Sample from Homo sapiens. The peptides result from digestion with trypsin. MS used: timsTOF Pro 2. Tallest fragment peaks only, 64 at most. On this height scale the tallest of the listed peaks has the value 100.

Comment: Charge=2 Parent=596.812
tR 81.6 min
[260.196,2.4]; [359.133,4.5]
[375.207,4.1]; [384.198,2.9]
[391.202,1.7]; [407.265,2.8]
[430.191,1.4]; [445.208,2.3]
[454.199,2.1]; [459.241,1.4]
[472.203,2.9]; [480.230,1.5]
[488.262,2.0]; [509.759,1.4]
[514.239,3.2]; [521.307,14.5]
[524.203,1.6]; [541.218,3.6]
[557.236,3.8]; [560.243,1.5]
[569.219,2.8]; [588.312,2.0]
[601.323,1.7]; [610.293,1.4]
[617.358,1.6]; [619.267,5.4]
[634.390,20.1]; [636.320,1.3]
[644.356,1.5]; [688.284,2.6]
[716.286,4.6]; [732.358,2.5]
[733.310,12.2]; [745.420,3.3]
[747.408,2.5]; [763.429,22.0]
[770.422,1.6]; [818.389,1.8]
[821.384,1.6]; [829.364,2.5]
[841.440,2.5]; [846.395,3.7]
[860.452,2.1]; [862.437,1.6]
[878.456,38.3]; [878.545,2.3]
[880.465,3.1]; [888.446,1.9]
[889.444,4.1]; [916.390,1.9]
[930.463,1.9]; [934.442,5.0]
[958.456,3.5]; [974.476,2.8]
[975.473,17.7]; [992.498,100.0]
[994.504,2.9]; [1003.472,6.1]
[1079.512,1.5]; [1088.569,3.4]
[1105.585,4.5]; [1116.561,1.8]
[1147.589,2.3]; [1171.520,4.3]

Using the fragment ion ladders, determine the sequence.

The precursor ion at m/z 596.812 carries charge 2+, so its neutral mass is 1191.609 Da.

Take water plus a proton (19.018) as the start and read the y series from the C-terminus:
y2 260.196: +241.178 = a mass that would fit K + L/I
y3 407.265: +147.069 = F
y4 521.307: +114.042 = N
y5 634.390: +113.083 = L/I
y6 763.429: +129.039 = E
y7 878.456: +115.027 = D
y8 992.498: +114.042 = N
y9 1105.585: +113.087 = L/I
What remains between the final y ion and the whole peptide (MH+)? 87.03 = S

Reading, N- to C-terminus: SLNDELNF{241.178} (unresolved stretches are given as masses). Read L as L or I.

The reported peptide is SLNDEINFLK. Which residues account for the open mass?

LK weighs 241.179, for the gap of 241.178.
Calculated mass 1191.614 Da; observed 1191.609 Da.

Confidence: 99%
Interpreted peaks: y8+ = 992.498; y7+ = 878.456; y6+ = 763.429; y5+ = 634.390; y8-NH3+ = 975.473; y4+ = 521.307; y9+ = 1105.585; b5-H2O+ = 541.218; y9-NH3+ = 1088.569; y6-H2O+ = 745.420; LNDE internal = 472.203; y3+ = 407.265; y2+ = 260.196; y7-H2O+ = 860.452; y5-NH3+ = 617.358; b4+ = 430.191